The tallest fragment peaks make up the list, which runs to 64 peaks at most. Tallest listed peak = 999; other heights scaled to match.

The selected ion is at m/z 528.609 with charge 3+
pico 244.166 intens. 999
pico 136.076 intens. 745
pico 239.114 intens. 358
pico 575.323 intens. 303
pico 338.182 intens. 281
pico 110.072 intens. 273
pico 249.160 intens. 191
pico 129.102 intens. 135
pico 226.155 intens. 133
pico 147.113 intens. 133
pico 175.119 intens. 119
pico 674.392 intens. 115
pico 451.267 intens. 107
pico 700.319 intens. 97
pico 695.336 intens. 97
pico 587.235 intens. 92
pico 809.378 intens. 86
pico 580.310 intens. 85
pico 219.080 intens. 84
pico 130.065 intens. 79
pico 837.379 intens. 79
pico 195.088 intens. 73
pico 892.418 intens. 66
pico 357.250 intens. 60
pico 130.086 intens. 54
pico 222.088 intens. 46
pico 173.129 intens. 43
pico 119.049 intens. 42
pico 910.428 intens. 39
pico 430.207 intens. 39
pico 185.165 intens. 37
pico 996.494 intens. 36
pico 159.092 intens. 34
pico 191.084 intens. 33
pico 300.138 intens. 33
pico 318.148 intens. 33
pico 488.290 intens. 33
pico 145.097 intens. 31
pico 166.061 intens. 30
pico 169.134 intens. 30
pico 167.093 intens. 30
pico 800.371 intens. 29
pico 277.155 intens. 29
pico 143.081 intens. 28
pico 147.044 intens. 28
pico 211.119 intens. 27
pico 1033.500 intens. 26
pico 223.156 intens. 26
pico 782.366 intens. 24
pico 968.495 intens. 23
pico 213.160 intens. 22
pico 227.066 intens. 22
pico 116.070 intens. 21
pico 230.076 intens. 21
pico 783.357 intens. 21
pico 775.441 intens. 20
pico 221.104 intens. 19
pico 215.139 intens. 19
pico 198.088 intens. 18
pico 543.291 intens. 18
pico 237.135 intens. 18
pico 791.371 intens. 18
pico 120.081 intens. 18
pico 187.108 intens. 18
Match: THVLEDNTVSMIPK (confident)
PTMs: none; Elemental formula: C68H114N18O23S; Share of listed intensity explained: 63%; Cleavages seen: 12 of 13; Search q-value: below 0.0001; Order not fixed by the main ion series: T1-H2
Identified fragments: 110.072 [H immonium], 129.102 [y1-H2O], 130.086 [y1-NH3], 147.113 [y1], 185.165 [internal VL-CO], 187.108 [internal VS], 191.084 [internal SM-CO], 211.119 [a2], 213.160 [internal VL], 219.080 [internal SM], 221.104 [b2-H2O], 226.155 [y2-H2O], 230.076 [internal DN], 237.135 [internal HV], 239.114 [b2], 244.166 [y2], 300.138 [internal VSM-H2O], 318.148 [internal VSM], 338.182 [b3], 357.250 [y3], 451.267 [b4], 488.290 [y4], 575.323 [y5], 580.310 [b5], 674.392 [y6], 695.336 [b6], 775.441 [y7], 791.371 [b7-H2O], 809.378 [b7], 892.418 [b8-H2O], 910.428 [b8]
Probable co-eluting peptide: YLASRDPWSPVHIC(cam)HDR (4+), giving 175.119 [y1], 277.155 [b2], 587.235 [y4], 700.319 [y5], 837.379 [y6], 1033.500 [y8]

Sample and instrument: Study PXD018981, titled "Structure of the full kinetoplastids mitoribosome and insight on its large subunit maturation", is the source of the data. Organisms in this study: Leishmania tarentolae and Trypanosoma cruzi cruzi. The protease here was trypsin. Run on Q Exactive.